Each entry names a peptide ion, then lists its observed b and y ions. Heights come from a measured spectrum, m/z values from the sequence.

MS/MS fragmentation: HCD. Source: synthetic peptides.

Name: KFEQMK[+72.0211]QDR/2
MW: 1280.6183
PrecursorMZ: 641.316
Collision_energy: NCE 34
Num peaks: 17
175.119 28 y1
276.171 11 b2
290.146 5 y2
405.213 7 b3
418.204 11 y3
439.213 1 y6++
533.272 1 b4
577.269 2 y8++
618.321 22 y4
664.312 2 b5
749.361 29 y5
864.428 2 b6
877.420 40 y6
992.487 1 b7
1006.462 90 y7
1107.514 6 b8
1153.531 100 y8

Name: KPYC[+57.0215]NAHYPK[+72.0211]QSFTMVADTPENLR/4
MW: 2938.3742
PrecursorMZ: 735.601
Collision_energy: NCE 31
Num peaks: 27
175.119 24 y1
195.113 1 b3++
226.155 6 b2
266.148 1 y4++
288.203 10 y2
291.134 2 b7+++
314.674 31 y5++
365.198 8 y6++
389.218 1 b3
402.246 9 y3
517.729 3 b8++
531.289 10 y4
573.285 1 y10++
628.341 100 y5
635.984 1 y16+++
663.292 2 b5
675.650 1 b16+++
690.338 9 y17+++
699.329 1 b17+++
729.389 38 y6
844.416 74 y7
897.917 1 b14++
904.946 3 y15++
915.453 59 y8
1014.521 14 y9
1145.562 5 y10
1246.610 1 y11

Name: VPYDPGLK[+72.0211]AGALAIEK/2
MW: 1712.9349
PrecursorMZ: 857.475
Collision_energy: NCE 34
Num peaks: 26
147.113 31 y1
197.128 53 b2
276.155 26 y2
360.192 15 b3
389.239 17 y3
460.277 19 y4
475.219 37 b4
571.298 6 b11++
573.361 8 y5
620.369 51 y12++
644.398 4 y6
701.419 29 y7
742.377 6 b7
772.456 34 y8
807.940 13 y15++
942.493 7 b8
972.572 29 y9
1013.530 6 b9
1085.656 7 y10
1141.589 19 b11
1142.678 12 y11
1239.731 100 y12
1254.673 8 b12
1325.710 7 b13
1354.758 23 y13
1517.821 10 y14